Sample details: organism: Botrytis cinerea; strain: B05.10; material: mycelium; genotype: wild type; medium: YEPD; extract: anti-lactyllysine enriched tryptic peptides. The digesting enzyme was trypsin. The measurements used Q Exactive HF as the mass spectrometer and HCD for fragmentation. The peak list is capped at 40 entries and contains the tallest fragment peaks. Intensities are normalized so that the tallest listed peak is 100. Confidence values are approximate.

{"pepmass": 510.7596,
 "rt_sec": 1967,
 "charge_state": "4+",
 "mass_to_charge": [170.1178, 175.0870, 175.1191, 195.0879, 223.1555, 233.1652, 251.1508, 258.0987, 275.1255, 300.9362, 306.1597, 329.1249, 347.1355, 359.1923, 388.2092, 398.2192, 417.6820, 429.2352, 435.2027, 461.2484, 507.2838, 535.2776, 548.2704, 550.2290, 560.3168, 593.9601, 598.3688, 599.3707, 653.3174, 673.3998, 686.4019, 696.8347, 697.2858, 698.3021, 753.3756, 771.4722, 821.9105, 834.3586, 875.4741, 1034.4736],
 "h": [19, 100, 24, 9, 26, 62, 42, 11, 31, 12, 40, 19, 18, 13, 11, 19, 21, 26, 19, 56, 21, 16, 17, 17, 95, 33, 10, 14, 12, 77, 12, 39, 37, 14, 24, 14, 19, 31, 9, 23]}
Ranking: {"FLHHISGK(hib)SLHFDEMR": "high"}
Chemical formula: C92H138N26O25S | Precursor error: +2.2 ppm | Matched intensity: 50% | Cleavages seen: 11 of 15 | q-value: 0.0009 | Order not shown by the fragments: F1-L2, G7-K8, S9-L10, H11-F12
Peak identities:
y1 175.1191
y2 306.1597
y3 435.2027
y4 550.2290
y6 834.3586
y6++ 417.6820
y8 1034.4736
y10++ 653.3174
y11++ 696.8347
y12++ 753.3756
y13++ 821.9105
y13+++ 548.2704
y14+++ 593.9601
b3 398.2192
b4 535.2776
b6-H2O++ 359.1923
a2 233.1652
a4 507.2838
int LH-CO 223.1555
int LH 251.1508
int HH 275.1255
int LHH 388.2092